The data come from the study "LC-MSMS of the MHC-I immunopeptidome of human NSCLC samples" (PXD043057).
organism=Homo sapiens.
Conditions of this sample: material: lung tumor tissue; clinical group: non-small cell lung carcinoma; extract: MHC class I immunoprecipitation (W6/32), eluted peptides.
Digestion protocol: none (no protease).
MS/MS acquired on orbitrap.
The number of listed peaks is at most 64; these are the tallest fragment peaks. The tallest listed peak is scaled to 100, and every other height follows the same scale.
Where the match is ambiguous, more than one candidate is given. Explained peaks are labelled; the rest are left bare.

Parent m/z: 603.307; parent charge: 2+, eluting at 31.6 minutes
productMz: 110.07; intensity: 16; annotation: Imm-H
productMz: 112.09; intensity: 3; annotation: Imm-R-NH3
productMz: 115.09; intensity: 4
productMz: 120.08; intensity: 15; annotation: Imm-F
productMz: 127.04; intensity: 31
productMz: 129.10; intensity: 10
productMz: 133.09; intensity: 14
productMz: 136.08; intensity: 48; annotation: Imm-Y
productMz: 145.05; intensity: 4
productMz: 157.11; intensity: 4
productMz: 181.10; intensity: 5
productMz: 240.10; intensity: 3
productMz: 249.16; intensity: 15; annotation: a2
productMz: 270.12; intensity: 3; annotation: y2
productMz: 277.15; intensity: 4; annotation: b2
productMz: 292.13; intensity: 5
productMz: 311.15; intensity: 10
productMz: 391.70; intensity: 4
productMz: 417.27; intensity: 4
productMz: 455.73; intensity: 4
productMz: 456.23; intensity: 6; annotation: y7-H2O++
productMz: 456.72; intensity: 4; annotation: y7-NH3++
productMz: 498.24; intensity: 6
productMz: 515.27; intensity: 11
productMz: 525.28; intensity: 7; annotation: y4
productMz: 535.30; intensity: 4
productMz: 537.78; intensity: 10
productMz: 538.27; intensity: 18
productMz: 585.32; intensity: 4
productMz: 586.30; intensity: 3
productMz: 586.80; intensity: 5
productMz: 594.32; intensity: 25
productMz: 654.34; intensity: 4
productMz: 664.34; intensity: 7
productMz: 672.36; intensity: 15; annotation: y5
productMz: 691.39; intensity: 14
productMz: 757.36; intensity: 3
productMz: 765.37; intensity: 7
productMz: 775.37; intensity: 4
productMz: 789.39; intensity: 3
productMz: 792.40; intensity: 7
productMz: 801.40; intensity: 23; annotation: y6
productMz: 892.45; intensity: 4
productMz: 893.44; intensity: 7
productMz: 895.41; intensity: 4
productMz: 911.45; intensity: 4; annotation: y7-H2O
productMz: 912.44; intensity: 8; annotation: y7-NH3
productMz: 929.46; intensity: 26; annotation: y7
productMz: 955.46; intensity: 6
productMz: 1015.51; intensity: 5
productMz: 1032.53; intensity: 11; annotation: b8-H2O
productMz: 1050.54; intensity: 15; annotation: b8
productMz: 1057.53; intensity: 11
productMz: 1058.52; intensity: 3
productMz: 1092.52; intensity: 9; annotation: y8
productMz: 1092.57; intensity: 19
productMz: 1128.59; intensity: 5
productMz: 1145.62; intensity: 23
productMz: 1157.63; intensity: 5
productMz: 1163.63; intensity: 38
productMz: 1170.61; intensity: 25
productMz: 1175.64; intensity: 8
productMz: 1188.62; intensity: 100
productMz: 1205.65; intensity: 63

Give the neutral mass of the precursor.
By the relation M = (m/z − 1.00728) × 2, M is 1204.599 Da.

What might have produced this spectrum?
IYQEFVRNH (prob. 0.99)

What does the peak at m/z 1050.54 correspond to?
m/z 1050.54 is b8: the first 8 residues (IYQEFVRN), charge 1+.

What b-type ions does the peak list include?
b2 and b8.

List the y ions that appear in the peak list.
y2, y4, y5, y6, y7 and y8.